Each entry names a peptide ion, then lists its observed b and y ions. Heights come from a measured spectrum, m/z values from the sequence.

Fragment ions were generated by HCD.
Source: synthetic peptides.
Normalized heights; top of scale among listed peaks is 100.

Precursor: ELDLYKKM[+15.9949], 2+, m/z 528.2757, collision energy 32
166.053 / 80 (y1)
243.134 / 24 (b2)
294.148 / 78 (y2)
349.699 / 24 (y5^2)
358.161 / 27 (b3)
407.212 / 44 (y6^2)
422.243 / 66 (y3)
445.753 / 4 (b7^2)
463.754 / 31 (y7^2)
471.245 / 3 (b4)
585.307 / 100 (y4)
698.391 / 42 (y5)
813.417 / 96 (y6)
890.498 / 10 (b7)

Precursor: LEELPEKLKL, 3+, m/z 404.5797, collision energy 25
132.102 / 9 (y1)
243.134 / 40 (b2)
260.197 / 8 (y2)
364.239 / 73 (y6^2)
372.177 / 16 (b3)
373.281 / 5 (y3)
420.781 / 21 (y7^2)
485.303 / 36 (y8^2)
501.376 / 8 (y4)
540.819 / 75 (b9^2)
549.824 / 100 (y9^2)
630.419 / 6 (y5)
727.471 / 85 (y6)
839.451 / 3 (b7)
840.555 / 9 (y7)

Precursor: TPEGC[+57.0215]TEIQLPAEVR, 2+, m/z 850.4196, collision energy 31
175.119 / 11 (y1)
199.108 / 26 (b2)
274.187 / 27 (y2)
328.150 / 14 (b3)
385.172 / 9 (b4)
403.230 / 4 (y3)
474.267 / 4 (y4)
545.202 / 10 (b5)
571.320 / 100 (y5)
646.250 / 4 (b6)
684.404 / 37 (y6)
775.293 / 11 (b7)
799.896 / 30 (y14^2)
812.462 / 54 (y7)
888.377 / 8 (b8)
925.547 / 39 (y8)
1016.435 / 7 (b9)
1054.589 / 30 (y9)
1129.519 / 6 (b10)
1155.637 / 38 (y10)
1315.667 / 15 (y11)
1372.689 / 40 (y12)
1501.732 / 20 (y13)

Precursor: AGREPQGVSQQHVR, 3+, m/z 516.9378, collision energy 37
129.066 / 4 (b2)
175.119 / 35 (y1)
206.127 / 11 (y3^2)
207.608 / 2 (b4^2)
256.135 / 5 (b5^2)
274.187 / 17 (y2)
285.167 / 10 (b3)
320.164 / 3 (b6^2)
348.675 / 13 (b7^2)
377.701 / 15 (y6^2)
398.209 / 6 (b8^2)
411.246 / 34 (y3)
414.210 / 22 (b4)
441.725 / 4 (b9^2)
455.746 / 2 (y8^2)
511.262 / 12 (b5)
539.305 / 40 (y4)
568.302 / 9 (y10^2)
639.321 / 19 (b6)
667.363 / 32 (y5)
696.342 / 86 (b7)
739.385 / 7 (y13^2)
754.395 / 100 (y6)
795.411 / 15 (b8)
853.464 / 6 (y7)
882.443 / 8 (b9)
910.485 / 23 (y8)
1010.501 / 3 (b10)
1038.544 / 2 (y9)
1138.560 / 4 (b11)

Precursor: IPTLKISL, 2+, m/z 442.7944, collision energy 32
132.102 / 7 (y1)
211.144 / 5 (b2)
219.134 / 13 (y2)
312.192 / 9 (b3)
332.218 / 2 (y3)
377.247 / 7 (b7^2)
386.252 / 100 (y7^2)
425.276 / 1 (b4)
460.313 / 16 (y4)
553.371 / 20 (b5)
573.397 / 20 (y5)
674.445 / 27 (y6)
753.487 / 2 (b7)
771.497 / 12 (y7)

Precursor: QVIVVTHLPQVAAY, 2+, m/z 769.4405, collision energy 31
182.081 / 88 (y1)
228.134 / 100 (b2)
253.118 / 60 (y2)
324.155 / 11 (y3)
341.218 / 47 (b3)
440.287 / 20 (b4)
445.777 / 4 (b8^2)
494.303 / 19 (b9^2)
539.355 / 7 (b5)
558.332 / 59 (b10^2)
607.866 / 22 (b11^2)
640.403 / 6 (b6)
643.385 / 6 (b12^2)
648.335 / 41 (y6)
678.904 / 1 (b13^2)
761.419 / 9 (y7)
777.462 / 13 (b7)
890.546 / 41 (b8)
898.478 / 4 (y8)
987.599 / 17 (b9)
999.526 / 9 (y9)
1115.657 / 19 (b10)
1197.663 / 23 (y11)
1214.726 / 11 (b11)
1285.763 / 7 (b12)
1310.747 / 21 (y12)
1356.800 / 2 (b13)

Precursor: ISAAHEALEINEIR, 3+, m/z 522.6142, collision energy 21
175.119 / 3 (y1)
201.123 / 13 (b2)
266.148 / 4 (y4^2)
288.203 / 9 (y2)
305.153 / 2 (b6^2)
322.690 / 16 (y5^2)
340.672 / 6 (b7^2)
387.211 / 3 (y6^2)
397.214 / 6 (b8^2)
417.246 / 10 (y3)
443.753 / 3 (y7^2)
461.735 / 25 (b9^2)
518.277 / 9 (b10^2)
531.289 / 56 (y4)
575.299 / 3 (b11^2)
609.299 / 1 (b6)
612.323 / 4 (y10^2)
639.820 / 4 (b12^2)
644.373 / 32 (y5)
647.841 / 4 (y11^2)
680.336 / 16 (b7)
683.360 / 50 (y12^2)
726.876 / 100 (y13^2)
773.415 / 17 (y6)
793.420 / 11 (b8)
886.499 / 4 (y7)
922.463 / 35 (b9)
957.536 / 2 (y8)
1035.547 / 3 (b10)
1086.579 / 1 (y9)

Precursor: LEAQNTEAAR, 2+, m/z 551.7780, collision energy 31
175.119 / 14 (y1)
243.134 / 54 (b2)
246.156 / 7 (y2)
314.171 / 9 (b3)
317.193 / 11 (y3)
395.196 / 2 (y7^2)
442.230 / 1 (b4)
446.236 / 14 (y4)
547.283 / 22 (y5)
661.326 / 54 (y6)
789.385 / 32 (y7)
860.422 / 100 (y8)
989.465 / 18 (y9)

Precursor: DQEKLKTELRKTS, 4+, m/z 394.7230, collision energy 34
106.050 / 35 (y1)
207.098 / 14 (y2)
244.093 / 26 (b2)
302.692 / 100 (y5^2)
321.526 / 6 (y8^3)
359.221 / 15 (y9^3)
367.214 / 16 (y6^2)
371.708 / 11 (b6^2)
373.135 / 6 (b3)
401.919 / 19 (y10^3)
417.738 / 90 (y7^2)
444.933 / 23 (y11^3)
457.265 / 3 (b11^3)
481.785 / 52 (y8^2)
487.619 / 1 (y12^3)
490.947 / 11 (b12^3)
491.294 / 25 (y4)
538.327 / 32 (y9^2)
602.375 / 7 (y10^2)
604.378 / 22 (y5)
666.896 / 2 (y11^2)
733.420 / 14 (y6)
834.468 / 24 (y7)
962.563 / 4 (y8)

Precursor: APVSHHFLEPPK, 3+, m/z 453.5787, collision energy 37
147.113 / 10 (y1)
169.097 / 11 (b2)
244.166 / 50 (y2)
341.218 / 100 (y3)
388.696 / 2 (b7^2)
434.240 / 9 (y7^2)
470.261 / 4 (y4)
502.769 / 6 (y8^2)
509.759 / 1 (b9^2)
546.285 / 7 (y9^2)
558.285 / 10 (b10^2)
583.345 / 4 (y5)
595.819 / 5 (y10^2)
629.315 / 2 (b6)
730.413 / 11 (y6)
867.472 / 8 (y7)

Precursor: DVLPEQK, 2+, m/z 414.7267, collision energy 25
147.113 / 2 (y1)
215.103 / 66 (b2)
251.137 / 5 (y4^2)
275.171 / 13 (y2)
307.679 / 13 (y5^2)
328.187 / 5 (b3)
404.214 / 4 (y3)
501.267 / 100 (y4)
614.351 / 76 (y5)

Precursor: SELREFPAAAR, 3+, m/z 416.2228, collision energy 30
175.119 / 65 (y1)
217.082 / 16 (b2)
243.145 / 55 (y5^2)
246.156 / 9 (y2)
308.158 / 3 (b5^2)
317.193 / 47 (y3)
381.693 / 3 (b6^2)
388.230 / 79 (y4)
430.219 / 4 (b7^2)
459.251 / 8 (y8^2)
485.283 / 100 (y5)
515.793 / 63 (y9^2)
580.315 / 10 (y10^2)
615.310 / 38 (b5)
632.352 / 3 (y6)
761.394 / 5 (y7)
762.378 / 46 (b6)

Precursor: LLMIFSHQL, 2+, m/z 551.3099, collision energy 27
132.102 / 5 (y1)
227.175 / 70 (b2)
358.216 / 23 (b3)
397.219 / 13 (y3)
438.226 / 5 (y7^2)
484.251 / 17 (y4)
631.320 / 57 (y5)
744.404 / 40 (y6)
875.444 / 100 (y7)
988.528 / 13 (y8)

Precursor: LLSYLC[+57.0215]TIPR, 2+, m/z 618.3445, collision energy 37
175.119 / 7 (y1)
227.175 / 27 (b2)
272.172 / 30 (y2)
314.207 / 8 (b3)
323.671 / 2 (y5^2)
385.256 / 8 (y3)
477.271 / 2 (b4)
486.303 / 18 (y4)
646.334 / 52 (y5)
759.418 / 41 (y6)
922.482 / 23 (y7)
1009.514 / 100 (y8)
1122.598 / 9 (y9)